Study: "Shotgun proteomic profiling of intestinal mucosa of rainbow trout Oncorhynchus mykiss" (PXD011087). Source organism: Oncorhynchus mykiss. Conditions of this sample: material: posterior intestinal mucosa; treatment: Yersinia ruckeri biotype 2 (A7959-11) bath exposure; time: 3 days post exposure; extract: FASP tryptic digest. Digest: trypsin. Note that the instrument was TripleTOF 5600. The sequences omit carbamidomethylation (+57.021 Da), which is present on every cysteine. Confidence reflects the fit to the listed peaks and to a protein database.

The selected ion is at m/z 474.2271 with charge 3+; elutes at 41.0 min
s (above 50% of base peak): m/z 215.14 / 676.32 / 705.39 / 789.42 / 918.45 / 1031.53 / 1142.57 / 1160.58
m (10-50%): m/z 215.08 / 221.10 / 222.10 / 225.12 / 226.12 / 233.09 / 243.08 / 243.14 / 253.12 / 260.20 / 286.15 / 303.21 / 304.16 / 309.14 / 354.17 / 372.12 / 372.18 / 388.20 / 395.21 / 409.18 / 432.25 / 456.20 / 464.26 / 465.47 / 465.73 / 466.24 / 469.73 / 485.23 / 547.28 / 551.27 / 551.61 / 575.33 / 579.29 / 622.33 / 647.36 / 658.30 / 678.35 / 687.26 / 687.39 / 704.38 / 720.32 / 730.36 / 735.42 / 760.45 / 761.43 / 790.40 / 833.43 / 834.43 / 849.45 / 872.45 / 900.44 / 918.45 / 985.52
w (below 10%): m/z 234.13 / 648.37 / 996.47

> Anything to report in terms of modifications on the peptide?
Negative.

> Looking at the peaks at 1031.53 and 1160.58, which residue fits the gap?
gap=129.05; residue=glutamate (E); residue mass=129.04

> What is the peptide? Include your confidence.
EMELELEDERK
Estimated confidence: 99%

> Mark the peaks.
233.09: a2, 243.08: b2-H2O, 303.21: y2, 372.12: b3-H2O, 395.21: y6++, 432.25: y3, 547.28: y4, 676.32: y5, 789.42: y6, 900.44: y7-H2O, 918.45: y7, 1031.53: y8, 1142.57: y9-H2O, 1160.58: y9

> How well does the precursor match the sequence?
The computed m/z is 474.2257; the error is therefore +3.0 ppm.

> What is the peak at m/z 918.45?
What appears at m/z 918.45 is y7, namely the last 7 residues (ELEDERK), charge 1+.

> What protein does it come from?
Myosin-9 (LOC110486511, A0A8C7RA30), residues 1611 to 1621; the same sequence is also encoded elsewhere (other genes: 3).

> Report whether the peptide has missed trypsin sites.
Number missed: 1, directly after R10.